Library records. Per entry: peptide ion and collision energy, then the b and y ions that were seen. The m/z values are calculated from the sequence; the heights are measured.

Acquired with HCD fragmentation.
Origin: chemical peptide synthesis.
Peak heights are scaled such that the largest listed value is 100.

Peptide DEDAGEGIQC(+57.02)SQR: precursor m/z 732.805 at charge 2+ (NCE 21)
1290.490  5 (b12)
1220.532  10 (y11)
1162.432  2 (b11)
1105.505  12 (y10)
1075.400  8 (b10)
1034.468  64 (y9)
977.447  23 (y8)
915.369  14 (b9)
848.404  100 (y7)
791.383  15 (y6)
787.310  38 (b8)
678.299  98 (y5)
674.226  17 (b7)
617.205  44 (b6)
610.770  36 (y11++)
553.256  21 (y10++)
550.240  46 (y4)
517.738  11 (y9++)
489.227  2 (y8++)
488.162  20 (b5)
431.141  38 (b4)
390.210  22 (y3)
360.104  48 (b3)
303.178  8 (y2)
245.077  20 (b2)
175.119  12 (y1)

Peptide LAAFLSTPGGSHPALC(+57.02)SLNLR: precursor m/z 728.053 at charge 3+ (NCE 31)
1478.753  7 (y14)
1043.567  37 (y9)
999.515  14 (y19++)
963.996  12 (y18++)
890.956  33 (b18++)
890.462  43 (y17++)
875.477  12 (y7)
834.414  41 (b17++)
833.920  46 (y16++)
790.898  14 (b16++)
790.404  25 (y15++)
739.880  100 (y14++)
691.354  13 (y13++)
590.816  4 (y10++)
522.287  5 (y9++)
403.234  16 (b4)
256.166  35 (b3)
185.128  48 (b2)
175.119  15 (y1)

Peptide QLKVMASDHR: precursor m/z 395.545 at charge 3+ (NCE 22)
873.450  1 (b8)
815.383  5 (y7)
716.314  10 (y6)
671.391  3 (b6)
600.354  4 (b5)
585.274  50 (y5)
528.785  13 (y9++)
514.237  66 (y4)
505.758  1 (b9++)
472.243  27 (y8++)
469.313  5 (b4)
427.205  27 (y3)
408.195  9 (y7++)
379.715  1 (b7++)
370.245  1 (b3)
358.661  14 (y6++)
336.199  2 (b6++)
312.178  100 (y2)
300.681  1 (b5++)
293.141  19 (y5++)
257.622  28 (y4++)
242.150  4 (b2)
214.106  7 (y3++)
175.119  14 (y1)
156.593  18 (y2++)

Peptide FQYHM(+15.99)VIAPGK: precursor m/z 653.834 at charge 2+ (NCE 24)
1160.556  8 (b10)
1031.534  29 (y9)
1006.482  80 (b8)
935.444  29 (b7)
868.471  22 (y8)
822.360  6 (b6)
731.412  8 (y7)
723.292  5 (b5)
580.300  6 (y10++)
576.257  6 (b4)
516.271  23 (y9++)
434.739  6 (y8++)
372.224  46 (y4)
301.187  100 (y3)
276.134  31 (b2)
204.134  7 (y2)
147.113  17 (y1)

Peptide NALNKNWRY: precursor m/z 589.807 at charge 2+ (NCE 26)
993.526  41 (y7)
880.442  100 (y6)
766.399  43 (y5)
655.352  9 (b6)
638.305  45 (y4)
532.785  42 (y8++)
524.262  18 (y3)
499.270  32 (b8++)
497.267  70 (y7++)
440.725  12 (y6++)
421.219  4 (b7++)
413.214  11 (b4)
338.182  7 (y2)
299.171  34 (b3)
186.087  43 (b2)
182.081  18 (y1)

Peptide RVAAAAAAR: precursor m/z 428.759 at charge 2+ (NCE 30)
700.410  61 (y8)
682.399  46 (b8)
611.362  51 (b7)
601.342  60 (y7)
540.325  43 (b6)
530.305  9 (y6)
175.119  100 (y1)

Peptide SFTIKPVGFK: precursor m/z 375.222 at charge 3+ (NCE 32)
889.551  2 (y8)
788.503  5 (y7)
675.419  47 (y6)
547.324  100 (y5)
450.271  21 (y4)
445.279  7 (y8++)
394.755  2 (y7++)
351.203  40 (y3)
338.213  11 (y6++)
336.155  4 (b3)
294.181  13 (y2)
274.166  7 (y5++)
235.108  17 (b2)
176.105  8 (y3++)
147.113  53 (y1)

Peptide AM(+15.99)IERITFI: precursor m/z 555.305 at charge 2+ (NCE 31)
978.508  19 (b8)
891.530  100 (y7)
831.439  34 (b7)
778.446  42 (y6)
730.392  10 (b6)
617.308  8 (b5)
416.223  12 (b7++)
279.170  28 (y2)
219.080  22 (b2)
132.102  19 (y1)

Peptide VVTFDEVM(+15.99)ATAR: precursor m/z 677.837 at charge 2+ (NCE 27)
1156.530  100 (y10)
1055.483  44 (y9)
908.414  83 (y8)
793.387  33 (y7)
691.330  5 (b6)
664.345  30 (y6)
578.769  34 (y10++)
565.276  26 (y5)
562.287  3 (b5)
528.245  16 (y9++)
454.711  5 (y8++)
447.260  3 (b4)
418.241  13 (y4)
347.204  8 (y3)
300.192  22 (b3)
246.156  7 (y2)
199.144  60 (b2)
175.119  10 (y1)

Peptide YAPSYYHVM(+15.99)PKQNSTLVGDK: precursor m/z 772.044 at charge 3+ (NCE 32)
1333.678  10 (y12)
1186.643  37 (y11)
1040.512  100 (y18++)
991.986  56 (y17++)
961.495  25 (y9)
948.470  35 (y16++)
866.938  42 (y15++)
833.436  21 (y8)
785.406  52 (y14++)
716.877  15 (y13++)
667.343  22 (y12++)
632.361  5 (y6)
593.825  30 (y11++)
545.299  3 (y10++)
531.314  5 (y5)
418.230  28 (y4)
319.161  45 (y3)
262.140  10 (y2)
235.108  65 (b2)
147.113  19 (y1)

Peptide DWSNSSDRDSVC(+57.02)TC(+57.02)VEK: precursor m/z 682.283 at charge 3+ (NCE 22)
1249.508  1 (b11)
1150.440  1 (b10)
982.433  1 (y8)
949.868  2 (b16++)
895.401  1 (y7)
872.367  100 (y15++)
828.851  19 (y14++)
796.333  8 (y6)
771.830  10 (y13++)
728.314  6 (y12++)
705.273  1 (b12++)
684.798  2 (y11++)
636.302  2 (y5)
627.284  1 (y10++)
625.258  1 (b11++)
590.221  1 (b5)
575.723  1 (b10++)
532.207  1 (b9++)
448.204  1 (y7++)
398.670  2 (y6++)
389.146  3 (b3)
302.114  20 (b2)
276.155  1 (y2)
147.113  1 (y1)

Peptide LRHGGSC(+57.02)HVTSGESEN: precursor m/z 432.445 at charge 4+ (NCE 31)
1004.484  6 (b9)
905.416  18 (b8)
768.357  12 (b7)
689.818  33 (b13++)
625.296  27 (b12++)
596.786  12 (b11++)
553.270  25 (b10++)
502.746  38 (b9++)
453.212  68 (b8++)
369.182  5 (b10+++)
335.500  4 (b9+++)
270.192  5 (b2)
133.061  100 (y1)